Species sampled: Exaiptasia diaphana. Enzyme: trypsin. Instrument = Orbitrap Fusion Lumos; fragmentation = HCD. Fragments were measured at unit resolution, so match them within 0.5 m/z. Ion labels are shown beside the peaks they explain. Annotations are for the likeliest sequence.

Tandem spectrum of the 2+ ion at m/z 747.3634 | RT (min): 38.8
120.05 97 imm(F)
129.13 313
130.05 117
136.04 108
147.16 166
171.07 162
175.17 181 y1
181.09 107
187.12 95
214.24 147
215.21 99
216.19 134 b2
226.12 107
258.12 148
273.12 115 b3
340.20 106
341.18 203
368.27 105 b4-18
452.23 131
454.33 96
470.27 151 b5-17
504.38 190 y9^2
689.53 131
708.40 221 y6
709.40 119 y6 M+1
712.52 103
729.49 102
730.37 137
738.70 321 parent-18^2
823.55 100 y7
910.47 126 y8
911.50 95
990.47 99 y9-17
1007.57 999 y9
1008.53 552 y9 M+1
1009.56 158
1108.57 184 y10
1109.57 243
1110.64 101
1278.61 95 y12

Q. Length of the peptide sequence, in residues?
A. Peptide length = 14 residues.

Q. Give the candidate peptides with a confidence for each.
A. QSGLTPSDSFEVAR
Confidence: very high

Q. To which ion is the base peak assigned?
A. What appears at m/z 1007.57 is y9, namely the last 9 residues (PSDSFEVAR), charge 1+.

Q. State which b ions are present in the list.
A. b2 and b3.